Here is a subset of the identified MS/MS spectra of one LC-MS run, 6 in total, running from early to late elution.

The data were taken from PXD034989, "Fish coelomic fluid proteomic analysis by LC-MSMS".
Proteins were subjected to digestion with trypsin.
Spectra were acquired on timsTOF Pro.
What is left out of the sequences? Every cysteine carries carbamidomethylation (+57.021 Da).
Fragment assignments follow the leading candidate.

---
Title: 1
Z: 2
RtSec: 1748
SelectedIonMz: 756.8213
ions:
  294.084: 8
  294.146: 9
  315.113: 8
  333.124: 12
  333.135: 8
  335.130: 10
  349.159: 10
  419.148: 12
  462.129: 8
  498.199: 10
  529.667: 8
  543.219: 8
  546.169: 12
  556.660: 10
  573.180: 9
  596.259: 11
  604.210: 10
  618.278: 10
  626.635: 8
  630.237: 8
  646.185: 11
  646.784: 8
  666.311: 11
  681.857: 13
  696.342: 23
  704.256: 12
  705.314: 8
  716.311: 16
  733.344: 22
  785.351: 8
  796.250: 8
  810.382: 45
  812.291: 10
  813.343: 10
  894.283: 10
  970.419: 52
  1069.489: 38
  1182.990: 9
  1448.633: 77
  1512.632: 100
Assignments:
349.16,internal GGPH
543.22,b5
696.34,y5
810.38,y7
970.42,y8
1069.49,y9
1512.63,parent
Interpretation: [Gln->pyro-Glu]-QM[Oxidation]GQVCGGPHWEK
Confidence: highly likely
Precursor mass error: -0.3 ppm

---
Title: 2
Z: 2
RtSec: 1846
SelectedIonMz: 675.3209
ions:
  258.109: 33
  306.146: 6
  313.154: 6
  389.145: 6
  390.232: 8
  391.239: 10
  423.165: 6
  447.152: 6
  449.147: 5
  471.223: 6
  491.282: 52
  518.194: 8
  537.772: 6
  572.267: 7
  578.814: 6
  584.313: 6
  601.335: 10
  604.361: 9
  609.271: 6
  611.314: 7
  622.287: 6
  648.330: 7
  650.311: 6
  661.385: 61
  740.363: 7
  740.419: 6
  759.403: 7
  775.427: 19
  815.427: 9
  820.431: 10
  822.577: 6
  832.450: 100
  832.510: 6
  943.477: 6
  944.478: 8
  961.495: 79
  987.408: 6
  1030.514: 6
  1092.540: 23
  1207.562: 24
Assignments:
258.11,b3
389.15,b4
390.23,y4
447.15,internal ADME
491.28,y5
518.19,b5
537.77,y11-H2O++
604.36,y6
661.39,y7
775.43,y8
815.43,y9-NH3
832.45,y9
943.48,y10-H2O
944.48,y10-NH3
961.50,y10
1092.54,y11
1207.56,y12
Interpretation: AADMEGNGLTSVGK
Confidence: almost certain
Precursor mass error: -1.5 ppm

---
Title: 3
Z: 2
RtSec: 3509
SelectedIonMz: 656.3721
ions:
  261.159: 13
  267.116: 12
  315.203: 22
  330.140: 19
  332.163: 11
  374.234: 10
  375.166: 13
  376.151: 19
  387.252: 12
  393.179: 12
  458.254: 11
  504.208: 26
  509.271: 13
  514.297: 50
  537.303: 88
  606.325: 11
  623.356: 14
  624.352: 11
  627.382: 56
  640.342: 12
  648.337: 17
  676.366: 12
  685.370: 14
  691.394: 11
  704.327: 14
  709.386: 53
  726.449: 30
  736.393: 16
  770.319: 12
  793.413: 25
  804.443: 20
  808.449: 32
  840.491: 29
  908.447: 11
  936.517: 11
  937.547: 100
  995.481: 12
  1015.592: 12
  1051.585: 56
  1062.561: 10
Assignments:
261.16,b2
315.20,y3
514.30,y6
627.38,y7
685.37,b6
726.45,y8
840.49,y9
937.55,y10
1051.59,y11
Interpretation: LFNPNVLGAAPAK
Confidence: almost certain
Precursor mass error: -3.8 ppm

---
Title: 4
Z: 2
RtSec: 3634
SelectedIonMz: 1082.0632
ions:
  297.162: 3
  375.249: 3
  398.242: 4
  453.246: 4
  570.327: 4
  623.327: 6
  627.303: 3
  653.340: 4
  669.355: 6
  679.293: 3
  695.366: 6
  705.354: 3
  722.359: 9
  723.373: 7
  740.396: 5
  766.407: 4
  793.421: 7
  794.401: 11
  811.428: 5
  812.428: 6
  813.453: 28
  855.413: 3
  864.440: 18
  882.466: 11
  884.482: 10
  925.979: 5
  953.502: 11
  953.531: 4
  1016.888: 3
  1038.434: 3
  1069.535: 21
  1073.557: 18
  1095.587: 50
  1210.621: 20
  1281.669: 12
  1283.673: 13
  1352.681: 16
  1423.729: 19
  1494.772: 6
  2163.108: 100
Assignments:
669.36,b7
723.37,b8-NH3
740.40,b8
793.42,b9-H2O
794.40,b9-NH3
811.43,b9
813.45,y7
864.44,b10-H2O
882.47,b10
884.48,y8
953.50,b11
1073.56,parent-NH3++
1095.59,y10
1210.62,y11
1281.67,y12
1352.68,y13
1423.73,y14
1494.77,y15
2163.11,parent
Interpretation: EALLGNAAAAADPNAPNVQVTR
Confidence: highly likely
Precursor mass error: +1.8 ppm

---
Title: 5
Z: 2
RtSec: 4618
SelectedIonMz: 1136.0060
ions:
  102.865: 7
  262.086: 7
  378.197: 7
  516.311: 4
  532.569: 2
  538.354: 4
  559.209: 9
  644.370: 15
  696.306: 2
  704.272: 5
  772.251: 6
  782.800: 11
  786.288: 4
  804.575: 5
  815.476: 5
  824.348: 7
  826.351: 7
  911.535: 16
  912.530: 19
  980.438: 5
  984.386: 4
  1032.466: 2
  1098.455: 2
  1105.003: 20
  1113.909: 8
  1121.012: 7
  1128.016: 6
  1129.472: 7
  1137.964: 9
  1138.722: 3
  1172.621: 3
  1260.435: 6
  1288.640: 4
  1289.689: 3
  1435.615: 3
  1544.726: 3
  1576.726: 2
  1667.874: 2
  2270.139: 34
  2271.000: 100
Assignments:
516.31,y4
644.37,y5
824.35,b7
911.54,y8
912.53,y8 iso1
984.39,b8
1172.62,y10
1576.73,y13
Interpretation: DM[Oxidation]VIGYECDCTPGLQLIDR
Confidence: highly likely
Precursor mass error: -1.9 ppm

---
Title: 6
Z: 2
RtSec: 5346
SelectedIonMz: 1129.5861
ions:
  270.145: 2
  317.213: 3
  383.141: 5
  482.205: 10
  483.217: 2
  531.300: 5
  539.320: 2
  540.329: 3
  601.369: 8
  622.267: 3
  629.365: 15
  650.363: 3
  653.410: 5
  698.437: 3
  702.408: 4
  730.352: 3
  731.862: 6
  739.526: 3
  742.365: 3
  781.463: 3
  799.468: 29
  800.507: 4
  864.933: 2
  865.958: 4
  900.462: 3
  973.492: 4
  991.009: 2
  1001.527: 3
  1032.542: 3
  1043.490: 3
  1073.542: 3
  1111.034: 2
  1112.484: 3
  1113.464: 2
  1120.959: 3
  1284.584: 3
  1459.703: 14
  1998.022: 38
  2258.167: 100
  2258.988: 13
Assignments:
270.15,internal PTA
317.21,y3
601.37,a6
629.37,b6
730.35,y13++
781.46,b8-H2O
799.47,b8
864.93,y16++
900.46,y17++
973.49,y9
991.01,y19-NH3++
1459.70,y13
1998.02,y19
2258.17,parent
Interpretation: IFPTAVGLPM[Oxidation]ELSYYTAAVAK
Confidence: highly likely
Precursor mass error: -5.7 ppm